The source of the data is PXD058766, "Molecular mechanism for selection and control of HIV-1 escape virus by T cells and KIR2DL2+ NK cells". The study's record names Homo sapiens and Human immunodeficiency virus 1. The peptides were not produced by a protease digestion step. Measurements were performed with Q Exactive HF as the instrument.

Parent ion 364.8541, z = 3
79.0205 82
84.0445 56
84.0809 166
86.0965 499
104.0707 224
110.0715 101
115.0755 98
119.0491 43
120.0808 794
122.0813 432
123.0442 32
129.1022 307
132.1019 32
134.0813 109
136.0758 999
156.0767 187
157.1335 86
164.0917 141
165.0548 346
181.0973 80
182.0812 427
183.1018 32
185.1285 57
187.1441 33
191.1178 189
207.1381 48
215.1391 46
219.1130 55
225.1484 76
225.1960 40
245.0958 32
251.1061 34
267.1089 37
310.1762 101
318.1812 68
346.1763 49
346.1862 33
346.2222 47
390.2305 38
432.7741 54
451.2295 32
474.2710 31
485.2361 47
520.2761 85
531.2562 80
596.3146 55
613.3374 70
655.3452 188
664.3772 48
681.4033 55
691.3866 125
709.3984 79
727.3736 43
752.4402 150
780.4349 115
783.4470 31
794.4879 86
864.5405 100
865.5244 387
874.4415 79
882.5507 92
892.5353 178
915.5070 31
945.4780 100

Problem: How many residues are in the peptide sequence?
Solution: The peptide is 9 residues long.

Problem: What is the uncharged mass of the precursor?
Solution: 1091.540 Da, calculated as (m/z − 1.00728) × 3.

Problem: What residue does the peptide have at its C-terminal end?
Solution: Histidine (H).

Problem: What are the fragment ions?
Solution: 156.0767 y1, 485.2361 y4, 727.3736 y6, 874.4415 y7, 945.4780 y8, 219.1130 b2, 267.1089 y2-H2O, 191.1178 a2, 84.0445 imm. E-H2O, 84.0809 imm. K-NH3, 110.0715 imm. H, 120.0808 imm. F

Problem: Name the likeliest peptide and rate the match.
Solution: FAFNKTVEH [99%]